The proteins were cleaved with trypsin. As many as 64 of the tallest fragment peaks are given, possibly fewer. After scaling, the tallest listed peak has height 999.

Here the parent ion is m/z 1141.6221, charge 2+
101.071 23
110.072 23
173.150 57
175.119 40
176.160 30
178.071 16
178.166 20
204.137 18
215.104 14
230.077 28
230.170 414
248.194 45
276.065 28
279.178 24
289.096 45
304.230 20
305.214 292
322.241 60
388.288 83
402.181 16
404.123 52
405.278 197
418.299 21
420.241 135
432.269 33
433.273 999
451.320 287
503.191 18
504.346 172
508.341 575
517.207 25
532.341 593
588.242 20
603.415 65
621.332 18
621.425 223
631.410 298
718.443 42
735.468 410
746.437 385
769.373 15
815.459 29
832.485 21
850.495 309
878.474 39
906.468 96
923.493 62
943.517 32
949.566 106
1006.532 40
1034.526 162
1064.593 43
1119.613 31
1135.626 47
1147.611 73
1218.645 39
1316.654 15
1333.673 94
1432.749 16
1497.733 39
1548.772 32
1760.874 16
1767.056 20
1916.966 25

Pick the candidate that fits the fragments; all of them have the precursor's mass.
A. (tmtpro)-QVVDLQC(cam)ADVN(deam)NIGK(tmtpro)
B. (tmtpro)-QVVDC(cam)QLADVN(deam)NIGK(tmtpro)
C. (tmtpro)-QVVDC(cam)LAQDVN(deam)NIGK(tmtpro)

Best fit: B
b and y ions matched to peaks: 16 for A, 18 for B and 15 for C.

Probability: 0.99
Peak labels:
451.32  y1
508.34  y2
621.43  y3
735.47  y4
850.50  y5
949.57  y6
1064.59  y7
1135.63  y8
433.27  b1
532.34  b2
631.41  b3
746.44  b4
906.47  b5
1034.53  b6
1147.61  b7
1218.65  b8
1333.67  b9
1432.75  b10
718.44  y4-NH3
1316.65  b9-NH3
405.28  a1
504.35  a2
603.42  a3
878.47  a5
1006.53  a6
1119.61  a7
215.10  int(VD)
230.08  int(N(deam)N)
276.07  int(DC(cam))
289.10  int(C(cam)Q)
402.18  int(C(cam)QL)
404.12  int(DC(cam)Q)
503.19  int(VDC(cam)Q)
517.21  int(DC(cam)QL)
101.07  Q immonium
305.21  tag ion